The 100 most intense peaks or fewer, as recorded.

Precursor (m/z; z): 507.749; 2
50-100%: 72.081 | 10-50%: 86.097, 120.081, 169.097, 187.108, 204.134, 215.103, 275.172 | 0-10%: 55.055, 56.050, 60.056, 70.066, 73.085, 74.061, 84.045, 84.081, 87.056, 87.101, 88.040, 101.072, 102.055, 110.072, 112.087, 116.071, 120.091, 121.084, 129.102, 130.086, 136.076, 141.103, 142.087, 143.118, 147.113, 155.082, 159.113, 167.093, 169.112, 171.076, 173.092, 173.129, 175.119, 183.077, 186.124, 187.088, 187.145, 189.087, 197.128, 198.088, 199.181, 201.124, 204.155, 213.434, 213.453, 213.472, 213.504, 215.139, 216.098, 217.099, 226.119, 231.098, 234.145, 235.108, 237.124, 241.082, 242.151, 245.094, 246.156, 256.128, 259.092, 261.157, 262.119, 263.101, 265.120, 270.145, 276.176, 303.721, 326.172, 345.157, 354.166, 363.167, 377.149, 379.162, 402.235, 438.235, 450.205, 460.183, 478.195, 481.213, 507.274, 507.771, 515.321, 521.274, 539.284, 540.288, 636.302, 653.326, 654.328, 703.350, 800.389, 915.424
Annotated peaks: 147.113 = y1+, 204.134 = y2+, 275.172 = y3+, 438.235 = y4+, 539.284 = y5+, 270.145 = y5++, 653.326 = y6+, 800.389 = y7+, 915.424 = y8+, 215.103 = b2+, 129.102 = y1-H2O+, 130.086 = y1-NH3+, 186.124 = y2-H2O+, 521.274 = y5-H2O+, 636.302 = y6-NH3+, 187.108 = a2+, 198.088 = internal NT-H2O, 216.098 = internal NT, 235.108 = internal YA, 237.124 = internal TY-CO, 262.119 = internal FN, 263.101 = internal DF, 265.120 = internal TY, 345.157 = internal FNT-H2O, 363.167 = internal FNT, 377.149 = internal DFN, 379.162 = internal NTY, 478.195 = internal DFNT, 72.081 = immonium V, 74.061 = immonium T, 84.081 = immonium K-NH3, 87.056 = immonium N, 88.040 = immonium D, 120.081 = immonium F, 136.076 = immonium Y, 73.085 = immonium V isotope, 121.084 = immonium F isotope, 276.176 = y3+ isotope, 540.288 = y5+ isotope, 654.328 = y6+ isotope
Proposed sequence: VDFNTYAGK
Confidence in the match: almost certain, 99%
Modifications: none
Calculated mass: 1013.4818 Da
Share of listed intensity explained: 65%
Backbone bonds with an ion: 8 of 8
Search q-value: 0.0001
Species: Fructobacillus tropaeoli
Precursor neutral mass: 1013.483 Da

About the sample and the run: Organism(s): Fructobacillus tropaeoli. Sample conditions: strain: CRL 2034; material: cell-free extract; medium: MRSf; time: 24 h growth; extract: size-exclusion chromatography selenium peak fraction, trypsin digest. Proteins were subjected to digestion with trypsin. Fragmentation was carried out by HCD, with Q Exactive HF as the instrument.